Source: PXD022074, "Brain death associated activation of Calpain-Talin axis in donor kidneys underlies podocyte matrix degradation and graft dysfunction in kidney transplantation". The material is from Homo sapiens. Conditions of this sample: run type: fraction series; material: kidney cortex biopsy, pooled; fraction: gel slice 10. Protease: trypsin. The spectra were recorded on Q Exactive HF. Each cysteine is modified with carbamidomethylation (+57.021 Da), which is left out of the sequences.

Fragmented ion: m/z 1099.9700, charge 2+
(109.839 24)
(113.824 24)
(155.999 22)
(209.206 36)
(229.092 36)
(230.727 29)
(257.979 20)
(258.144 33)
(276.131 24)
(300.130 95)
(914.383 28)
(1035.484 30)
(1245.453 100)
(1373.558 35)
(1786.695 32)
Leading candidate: NNALSYYKSEDETEYGCR
Estimated confidence: highly likely
Formula: C92H135N25O36S; Calculated mass: 2197.9222 Da; Precursor mass error: +1.5 ppm; Intensity explained: 57%; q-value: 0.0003; Taxon: Homo sapiens; Observed mass: 2197.925 Da
Fragment assignments: b2 (229.092), b3 (300.130), y7 (914.383), y10 (1245.453), y11 (1373.558), y14 (1786.695)